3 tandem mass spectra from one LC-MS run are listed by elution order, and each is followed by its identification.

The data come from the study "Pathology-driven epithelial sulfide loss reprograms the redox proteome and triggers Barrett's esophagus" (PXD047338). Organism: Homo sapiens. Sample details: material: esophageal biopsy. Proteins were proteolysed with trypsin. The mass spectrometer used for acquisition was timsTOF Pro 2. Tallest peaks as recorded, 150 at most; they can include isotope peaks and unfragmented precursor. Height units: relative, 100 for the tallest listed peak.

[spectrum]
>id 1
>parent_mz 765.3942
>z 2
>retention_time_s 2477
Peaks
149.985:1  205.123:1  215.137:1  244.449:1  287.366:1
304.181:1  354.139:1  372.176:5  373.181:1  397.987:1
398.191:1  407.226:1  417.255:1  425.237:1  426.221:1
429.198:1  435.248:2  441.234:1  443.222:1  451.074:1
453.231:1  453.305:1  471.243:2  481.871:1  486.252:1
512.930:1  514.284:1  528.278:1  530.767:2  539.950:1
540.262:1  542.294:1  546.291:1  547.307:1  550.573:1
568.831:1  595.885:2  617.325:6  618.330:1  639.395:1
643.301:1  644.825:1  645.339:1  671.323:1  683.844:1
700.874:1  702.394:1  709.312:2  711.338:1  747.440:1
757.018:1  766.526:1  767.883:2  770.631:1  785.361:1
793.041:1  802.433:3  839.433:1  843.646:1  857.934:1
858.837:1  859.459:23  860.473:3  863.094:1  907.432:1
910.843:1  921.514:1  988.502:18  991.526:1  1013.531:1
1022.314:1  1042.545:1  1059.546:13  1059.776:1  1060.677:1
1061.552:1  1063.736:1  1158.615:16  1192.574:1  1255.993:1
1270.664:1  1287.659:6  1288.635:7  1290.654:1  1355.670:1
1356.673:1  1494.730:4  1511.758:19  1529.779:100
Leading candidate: ELEVAEGGKAELER
Confidence: 99%
Peak annotations: 546.291 [y4]; 617.325 [y5]; 802.433 [y7]; 859.459 [y8]; 988.502 [y9]; 1059.546 [y10]; 1158.615 [y11]; 1287.659 [y12]; 700.874 [y13^2]; 372.176 [b3]; 471.243 [b4]; 671.323 [b6]; 785.361 [b8]; 1355.670 [b13]; 528.278 [y4-H2O]; 486.252 [y9-NH3^2]; 453.231 [b4-H2O]; 215.137 [a2]; 1529.779 [prec]; 429.198 [EVAE internal]; 373.181 [b3+i]; 618.330 [y5+i]; 1356.673 [b13+i]

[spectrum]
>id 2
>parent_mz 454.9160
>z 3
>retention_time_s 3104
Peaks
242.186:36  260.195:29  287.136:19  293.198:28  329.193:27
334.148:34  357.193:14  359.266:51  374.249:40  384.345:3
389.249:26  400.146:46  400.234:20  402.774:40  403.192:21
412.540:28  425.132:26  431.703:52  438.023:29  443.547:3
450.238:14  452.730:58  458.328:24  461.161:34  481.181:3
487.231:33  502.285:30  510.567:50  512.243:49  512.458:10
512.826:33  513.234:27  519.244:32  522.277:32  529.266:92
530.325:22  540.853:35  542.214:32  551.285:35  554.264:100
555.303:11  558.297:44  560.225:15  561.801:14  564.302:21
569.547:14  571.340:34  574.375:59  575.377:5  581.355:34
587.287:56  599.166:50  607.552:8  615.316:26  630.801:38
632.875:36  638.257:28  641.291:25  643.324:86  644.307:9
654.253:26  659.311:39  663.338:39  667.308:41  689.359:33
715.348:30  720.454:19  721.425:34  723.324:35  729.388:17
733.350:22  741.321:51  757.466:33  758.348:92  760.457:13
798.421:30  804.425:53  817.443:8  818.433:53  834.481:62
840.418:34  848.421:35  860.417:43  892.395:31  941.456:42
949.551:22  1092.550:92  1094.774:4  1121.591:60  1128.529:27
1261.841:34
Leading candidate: RTAAENDFVVLK
Confidence: 99%
Peak annotations: 260.195 [y2]; 359.266 [y3]; 458.328 [y4]; 834.481 [y7]; 329.193 [b3]; 400.234 [b4]; 529.266 [b5]; 643.324 [b6]; 758.348 [b7]; 242.186 [y2-H2O]; 817.443 [y7-NH3]; 512.243 [b5-NH3]; 741.321 [b7-NH3]

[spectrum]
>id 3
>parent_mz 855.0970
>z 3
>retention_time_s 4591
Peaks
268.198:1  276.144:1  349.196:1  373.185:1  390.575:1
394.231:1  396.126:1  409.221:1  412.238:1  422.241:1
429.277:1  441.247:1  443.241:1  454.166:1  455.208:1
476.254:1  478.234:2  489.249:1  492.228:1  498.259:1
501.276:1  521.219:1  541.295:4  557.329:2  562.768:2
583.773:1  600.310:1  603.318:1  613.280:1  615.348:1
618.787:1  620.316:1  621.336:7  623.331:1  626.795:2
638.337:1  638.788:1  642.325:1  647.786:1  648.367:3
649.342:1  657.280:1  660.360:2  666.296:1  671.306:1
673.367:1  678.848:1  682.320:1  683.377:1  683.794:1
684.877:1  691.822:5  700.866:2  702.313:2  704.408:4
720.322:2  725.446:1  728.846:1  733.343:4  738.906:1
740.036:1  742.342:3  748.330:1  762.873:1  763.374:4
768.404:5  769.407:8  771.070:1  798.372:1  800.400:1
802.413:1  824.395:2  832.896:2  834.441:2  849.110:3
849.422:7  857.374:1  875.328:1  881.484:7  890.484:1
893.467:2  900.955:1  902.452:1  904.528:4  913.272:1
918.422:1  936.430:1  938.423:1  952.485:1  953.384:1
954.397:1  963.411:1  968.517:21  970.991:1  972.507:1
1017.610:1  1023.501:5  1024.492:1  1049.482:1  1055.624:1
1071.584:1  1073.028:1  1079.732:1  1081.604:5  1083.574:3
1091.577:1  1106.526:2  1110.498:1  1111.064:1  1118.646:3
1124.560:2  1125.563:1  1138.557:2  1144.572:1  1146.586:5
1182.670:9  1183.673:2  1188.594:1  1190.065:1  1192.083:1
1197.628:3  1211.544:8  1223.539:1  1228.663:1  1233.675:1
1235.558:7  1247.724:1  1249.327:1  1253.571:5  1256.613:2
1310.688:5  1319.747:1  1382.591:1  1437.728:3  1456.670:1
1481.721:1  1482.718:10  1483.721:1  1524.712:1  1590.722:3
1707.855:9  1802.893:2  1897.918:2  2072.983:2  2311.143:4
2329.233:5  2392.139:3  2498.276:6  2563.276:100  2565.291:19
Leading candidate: AVTGYRDPYTEQTISLFQAM(+15.99)KK
Confidence: 99%
Peak annotations: 422.241 [y3]; 621.336 [y5]; 768.404 [y6]; 881.484 [y7]; 441.247 [y7^2]; 968.517 [y8]; 1081.604 [y9]; 541.295 [y9^2]; 1182.670 [y10]; 1310.688 [y11]; 900.955 [y15^2]; 1146.586 [y19^2]; 763.374 [b7]; 1023.501 [b9]; 562.768 [b10^2]; 1253.571 [b11]; 798.372 [b14^2]; 429.277 [y4-CH4SO]; 476.254 [y4-NH3]; 704.408 [y6-CH4SO]; 1017.610 [y9-CH4SO]; 1118.646 [y10-CH4SO]; 1897.918 [y16-H2O]; 1188.594 [y20-NH3^2]; 373.185 [b7-H2O^2]; 1106.526 [b10-H2O]; 1235.558 [b11-H2O]; 618.787 [b11-NH3^2]; 682.320 [b12-H2O^2]; 733.343 [b13-NH3^2]; 832.896 [b15-H2O^2]; 849.110 [prec-H2O^3]; 849.422 [prec-NH3^3]; 2563.276 [prec]; 1183.673 [y10+i]